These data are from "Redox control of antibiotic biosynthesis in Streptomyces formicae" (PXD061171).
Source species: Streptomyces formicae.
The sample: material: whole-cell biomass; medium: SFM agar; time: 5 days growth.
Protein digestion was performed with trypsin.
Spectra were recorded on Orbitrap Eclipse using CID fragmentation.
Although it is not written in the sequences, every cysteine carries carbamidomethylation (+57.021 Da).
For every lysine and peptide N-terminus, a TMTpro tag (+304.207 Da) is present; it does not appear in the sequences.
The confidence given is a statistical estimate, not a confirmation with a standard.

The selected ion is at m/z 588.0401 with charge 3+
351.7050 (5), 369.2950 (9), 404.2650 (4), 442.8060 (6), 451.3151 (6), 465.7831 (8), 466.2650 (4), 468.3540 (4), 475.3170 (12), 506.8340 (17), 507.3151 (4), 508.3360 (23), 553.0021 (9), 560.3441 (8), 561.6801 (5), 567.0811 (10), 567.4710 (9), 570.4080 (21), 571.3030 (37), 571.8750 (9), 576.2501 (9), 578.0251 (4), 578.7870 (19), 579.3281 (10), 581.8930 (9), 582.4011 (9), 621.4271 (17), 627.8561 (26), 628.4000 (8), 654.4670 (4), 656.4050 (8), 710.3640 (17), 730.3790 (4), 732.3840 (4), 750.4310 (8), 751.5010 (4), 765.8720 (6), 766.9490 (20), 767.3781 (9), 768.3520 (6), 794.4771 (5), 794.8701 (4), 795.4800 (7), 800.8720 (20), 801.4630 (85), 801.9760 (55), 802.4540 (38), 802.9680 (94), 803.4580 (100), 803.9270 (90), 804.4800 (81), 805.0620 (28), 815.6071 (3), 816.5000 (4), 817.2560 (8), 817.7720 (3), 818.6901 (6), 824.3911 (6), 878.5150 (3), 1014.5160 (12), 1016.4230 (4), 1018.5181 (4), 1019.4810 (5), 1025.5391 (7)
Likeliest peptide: KFQELGK (0.90)
Precursor error: +0.8 ppm; Explained intensity: 7%; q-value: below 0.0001; From protein: Cell division protein FtsI [Peptidoglycan synthetase] (KY5_3768, A0A291QBA4); Taxon: Streptomyces formicae; Residues whose order the peaks leave open: K1-F2
Matched peaks: 508.3360 is y2; 621.4271 is y3; 506.8340 is b3++; 656.4050 is b6++; 451.3151 is y1; 442.8060 is b2++; 878.5150 is y5